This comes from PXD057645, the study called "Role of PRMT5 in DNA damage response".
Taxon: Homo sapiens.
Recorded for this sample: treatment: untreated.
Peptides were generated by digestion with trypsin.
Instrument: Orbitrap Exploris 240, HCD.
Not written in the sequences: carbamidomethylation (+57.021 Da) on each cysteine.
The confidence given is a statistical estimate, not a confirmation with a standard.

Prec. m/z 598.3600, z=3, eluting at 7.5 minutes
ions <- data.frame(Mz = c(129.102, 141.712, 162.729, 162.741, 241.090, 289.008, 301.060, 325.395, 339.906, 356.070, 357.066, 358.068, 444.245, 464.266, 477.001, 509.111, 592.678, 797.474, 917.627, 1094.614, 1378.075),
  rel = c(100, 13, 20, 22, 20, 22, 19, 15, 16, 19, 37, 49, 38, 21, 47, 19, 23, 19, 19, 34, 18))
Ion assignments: 444.245 [y4+]; 1094.614 [y10+]; 797.474 [y15++]; 129.102 [y1-H2O+]; 592.678 [parent-NH3+++]
Rank 1: KAAATKKPAPEKKPAEK, weak, 60%; alternatively other, weak, 40%
Precursor neutral mass: 1792.058 Da